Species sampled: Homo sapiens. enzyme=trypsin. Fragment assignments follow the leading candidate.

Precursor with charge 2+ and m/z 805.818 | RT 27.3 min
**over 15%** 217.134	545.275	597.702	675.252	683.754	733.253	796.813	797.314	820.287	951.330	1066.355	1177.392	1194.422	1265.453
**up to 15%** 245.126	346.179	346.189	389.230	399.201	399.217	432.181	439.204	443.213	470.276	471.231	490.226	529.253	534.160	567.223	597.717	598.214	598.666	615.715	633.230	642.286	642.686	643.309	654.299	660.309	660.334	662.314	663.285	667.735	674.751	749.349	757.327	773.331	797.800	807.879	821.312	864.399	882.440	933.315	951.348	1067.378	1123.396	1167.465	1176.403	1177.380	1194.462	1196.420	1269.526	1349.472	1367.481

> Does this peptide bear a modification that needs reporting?
Yes, namely phosphorylation on Y9.

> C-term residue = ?
Arginine (R)

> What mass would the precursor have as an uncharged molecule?
Result 1609.621 Da; calc: (m/z − 1.00728) × 2.

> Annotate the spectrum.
{"490.226": "y_4", "733.253": "y_5", "820.287": "y_6", "951.330": "y_7", "1066.355": "y_8", "1194.422": "y_9", "597.717": "y_9^2", "1265.453": "y_10", "633.230": "y_10^2", "683.754": "y_11^2", "346.179": "b_3", "545.275": "b_5", "660.309": "b_6", "933.315": "y_7-H2O", "1176.403": "y_9-H2O", "1177.392": "y_9-NH3", "1349.472": "y_11-NH3", "674.751": "y_11-H2O^2", "773.331": "b_7-H2O", "796.813": "parent-H2O^2", "598.214": "y_9^2 13C", "675.252": "y_11-H2O^2 13C", "797.314": "parent-H2O^2 13C"}

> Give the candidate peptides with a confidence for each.
MLTAQDMSY[Phospho]DEAR 99%

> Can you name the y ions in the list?
y4, y5, y6, y7, y8, y9, y10 and y11.

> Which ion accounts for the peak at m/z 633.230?
Assignment for m/z 633.230: y_10^2, i.e. the last 10 residues (AQDMSYDEAR), charge 2+.

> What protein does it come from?
Spectrin beta chain, non-erythrocytic 1 (SPTBN1, Q01082), residues 1295 to 1307.

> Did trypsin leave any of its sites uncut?
None.